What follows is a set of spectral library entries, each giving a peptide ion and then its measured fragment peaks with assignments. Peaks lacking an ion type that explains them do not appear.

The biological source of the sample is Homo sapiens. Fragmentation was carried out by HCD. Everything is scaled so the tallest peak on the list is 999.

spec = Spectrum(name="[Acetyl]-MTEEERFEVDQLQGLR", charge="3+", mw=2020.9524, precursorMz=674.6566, peak_list={120.081: (429, "immonium F"), 146.063: (310, "a1"), 171.113: (244, "int GL"), 174.058: (254, "b1"), 175.119: (416, "y1"), 203.102: (288, "int TE-CO"), 231.097: (280, "int TE"), 244.092: (279, "int DQ"), 257.095: (221, "b2-H2O"), 275.106: (186, "b2"), 288.202: (139, "y2"), 345.224: (623, "y3"), 386.137: (193, "b3-H2O"), 456.255: (209, "y4-NH3"), 473.283: (937, "y4"), 538.721: (314, "b8-H2O 2+"), 586.367: (779, "y5"), 680.865: (209, "y11 2+"), 697.397: (342, "y6-NH3"), 714.425: (703, "y6"), 745.390: (370, "y12 2+"), 745.891: (375, "y12 2+ iso1"), 800.901: (205, "y13-H2O 2+"), 809.912: (919, "y13 2+"), 829.450: (786, "y7"), 865.422: (201, "y14-H2O 2+"), 874.430: (611, "y14 2+"), 916.444: (158, "y15-NH3 2+"), 924.958: (999, "y15 2+"), 928.519: (376, "y8"), 1076.437: (137, "b8-H2O"), 1094.447: (620, "b8"), 1308.538: (186, "b10"), 1436.596: (192, "b11")})
Posterior probability: 99%